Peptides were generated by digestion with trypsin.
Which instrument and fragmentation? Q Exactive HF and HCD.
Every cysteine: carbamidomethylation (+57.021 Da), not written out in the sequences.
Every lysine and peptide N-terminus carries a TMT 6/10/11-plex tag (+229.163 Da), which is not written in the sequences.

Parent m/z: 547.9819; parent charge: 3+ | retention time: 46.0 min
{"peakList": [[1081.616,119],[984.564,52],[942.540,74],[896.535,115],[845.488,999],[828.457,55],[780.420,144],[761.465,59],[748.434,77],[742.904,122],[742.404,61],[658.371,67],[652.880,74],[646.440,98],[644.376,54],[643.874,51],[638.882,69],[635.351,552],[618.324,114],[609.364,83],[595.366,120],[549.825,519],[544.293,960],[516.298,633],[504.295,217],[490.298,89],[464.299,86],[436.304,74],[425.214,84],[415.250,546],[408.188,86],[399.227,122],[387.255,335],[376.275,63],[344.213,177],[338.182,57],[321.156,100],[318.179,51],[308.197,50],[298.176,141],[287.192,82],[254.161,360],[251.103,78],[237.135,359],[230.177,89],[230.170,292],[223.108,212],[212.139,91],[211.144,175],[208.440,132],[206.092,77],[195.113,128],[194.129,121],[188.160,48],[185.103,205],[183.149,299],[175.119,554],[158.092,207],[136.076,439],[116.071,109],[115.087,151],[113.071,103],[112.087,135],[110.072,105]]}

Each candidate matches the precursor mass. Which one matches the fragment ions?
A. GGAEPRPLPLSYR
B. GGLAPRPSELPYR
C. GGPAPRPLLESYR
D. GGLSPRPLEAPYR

Candidate A: GGAEPRPLPLSYR. Ion types: b and y; matched: 16 for A, 5 for B, 8 for C and 5 for D.

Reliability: 99%
Assignments:
  112.087 imm R-NH3
  136.076 imm Y
  158.092 y1-NH3
  175.119 y1
  183.149 internal PL-CO
  211.144 internal PL
  223.108 internal SY-CO
  230.170 whole tag
  251.103 internal SY
  254.161 internal PR
  287.192 b1
  298.176 internal PLS
  308.197 internal PLP
  318.179 y5++
  321.156 y2-NH3
  338.182 y2
  344.213 b2
  387.255 a3
  399.227 b6++
  408.188 y3-NH3
  415.250 b3
  425.214 y3
  464.299 internal PRPL
  504.295 b8++
  516.298 a4
  544.293 b4
  549.825 y9++
  609.364 b10++
  618.324 y5-NH3
  635.351 y5
  643.874 b11-H2O++
  644.376 b11-H2O++ 13C
  652.880 b11++
  748.434 y6
  780.420 b6-NH3
  828.457 y7-NH3
  845.488 y7
  984.564 y8-NH3
  1081.616 y9-NH3